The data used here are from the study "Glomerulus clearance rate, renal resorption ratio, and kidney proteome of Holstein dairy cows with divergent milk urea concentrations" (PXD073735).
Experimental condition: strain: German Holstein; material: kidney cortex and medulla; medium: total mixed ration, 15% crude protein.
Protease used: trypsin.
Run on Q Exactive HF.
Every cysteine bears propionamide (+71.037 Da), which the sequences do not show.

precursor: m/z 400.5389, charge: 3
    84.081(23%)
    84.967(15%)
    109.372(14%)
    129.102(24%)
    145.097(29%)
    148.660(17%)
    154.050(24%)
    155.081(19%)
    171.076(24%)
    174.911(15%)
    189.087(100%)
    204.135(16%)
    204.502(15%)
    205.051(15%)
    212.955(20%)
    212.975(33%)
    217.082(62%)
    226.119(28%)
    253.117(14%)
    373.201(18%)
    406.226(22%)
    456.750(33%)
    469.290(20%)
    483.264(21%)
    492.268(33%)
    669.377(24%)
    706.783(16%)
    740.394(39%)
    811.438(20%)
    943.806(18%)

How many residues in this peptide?
12 residues long.

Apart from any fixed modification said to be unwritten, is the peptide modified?
No.

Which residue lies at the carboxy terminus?
It is lysine (K).

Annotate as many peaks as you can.
204.135 (y2) | 469.290 (y4) | 669.377 (y6) | 811.438 (y8) | 406.226 (y8++) | 456.750 (y9++) | 492.268 (y10++) | 217.082 (b2) | 129.102 (y1-H2O) | 483.264 (y10-H2O++) | 189.087 (a2) | 84.081 (Imm-K-NH3)

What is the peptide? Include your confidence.
- SEATAAAEHKGK	99%